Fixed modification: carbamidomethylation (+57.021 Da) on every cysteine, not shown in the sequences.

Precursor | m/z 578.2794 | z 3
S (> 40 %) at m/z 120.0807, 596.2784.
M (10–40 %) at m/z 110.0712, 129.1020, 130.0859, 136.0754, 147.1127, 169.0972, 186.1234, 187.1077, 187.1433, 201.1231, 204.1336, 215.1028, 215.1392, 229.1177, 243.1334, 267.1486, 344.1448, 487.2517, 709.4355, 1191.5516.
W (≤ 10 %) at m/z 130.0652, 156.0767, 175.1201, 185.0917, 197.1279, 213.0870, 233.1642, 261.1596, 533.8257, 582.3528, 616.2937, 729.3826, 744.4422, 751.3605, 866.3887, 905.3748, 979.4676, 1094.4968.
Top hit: VDIDVPDLDIEGPEGK, carrying a sodium ion in place of a proton (+21.982 Da) at an undetermined site (90%)
Protein: AHNAK nucleoprotein (Ahnak, E9Q616)
Taxon: Mus musculus
Observed mass: 1731.816 Da
Peak assignments: y1-H2O = 129.1020; y1-NH3 = 130.0859; y1 = 147.1127; y2-H2O = 186.1234; a2 = 187.1077; y2 = 204.1336; b2 = 215.1028; internal-DID = 344.1448; y5 = 487.2517; y11(2+) = 596.2784; y6 = 616.2937; y7 = 729.3826; y14-NH3(2+) = 751.3605; y8 = 866.3887; y9 = 979.4676; y10 = 1094.4968; y11 = 1191.5516

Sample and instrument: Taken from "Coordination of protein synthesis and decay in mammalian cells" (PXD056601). Sample organism: Mus musculus. The protease used was trypsin. Mass spectrometer Orbitrap Exploris 480, fragmentation HCD.